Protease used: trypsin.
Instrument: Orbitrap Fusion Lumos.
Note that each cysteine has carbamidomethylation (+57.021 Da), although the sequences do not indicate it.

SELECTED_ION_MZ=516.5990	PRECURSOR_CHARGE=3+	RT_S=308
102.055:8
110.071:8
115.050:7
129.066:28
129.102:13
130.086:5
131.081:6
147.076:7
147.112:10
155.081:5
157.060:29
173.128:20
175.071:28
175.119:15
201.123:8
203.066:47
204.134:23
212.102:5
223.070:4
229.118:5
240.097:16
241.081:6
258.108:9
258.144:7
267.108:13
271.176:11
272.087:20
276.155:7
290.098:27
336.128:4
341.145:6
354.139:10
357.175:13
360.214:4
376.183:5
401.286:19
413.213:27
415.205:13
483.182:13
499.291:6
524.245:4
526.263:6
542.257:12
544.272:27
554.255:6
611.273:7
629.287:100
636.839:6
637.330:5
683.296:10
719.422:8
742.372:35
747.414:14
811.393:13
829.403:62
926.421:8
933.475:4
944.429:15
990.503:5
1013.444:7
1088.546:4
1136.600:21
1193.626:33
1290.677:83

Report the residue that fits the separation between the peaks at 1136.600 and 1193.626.
The gap amounts to 57.026; the matching residue is glycine (G) at residue mass 57.021.

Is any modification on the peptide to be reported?
Modifications to report: none.

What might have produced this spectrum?
1. EQPGPERPIPAGDGK (0.99)

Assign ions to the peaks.
| m/z | ion |
|---|---|
| 102.055 | a1 |
| 129.102 | y1-H2O |
| 130.086 | y1-NH3 |
| 147.112 | y1 |
| 204.134 | y2 |
| 240.097 | b2-H2O |
| 241.081 | b2-NH3 |
| 258.108 | b2 |
| 341.145 | int(PAGD) |
| 376.183 | y4 |
| 526.263 | y6-H2O |
| 544.272 | y6 |
| 636.839 | y13-H2O++ |
| 637.330 | y13-NH3++ |
| 1136.600 | y11 |
| 1193.626 | y12 |
| 1290.677 | y13 |

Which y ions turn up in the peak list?
y1, y2, y4, y6, y11, y12 and y13.

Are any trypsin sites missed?
No, none.

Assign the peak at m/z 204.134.
You are looking at y2 at m/z 204.134, which corresponds to the last 2 residues (GK), charge 1+.

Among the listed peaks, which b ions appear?
b2.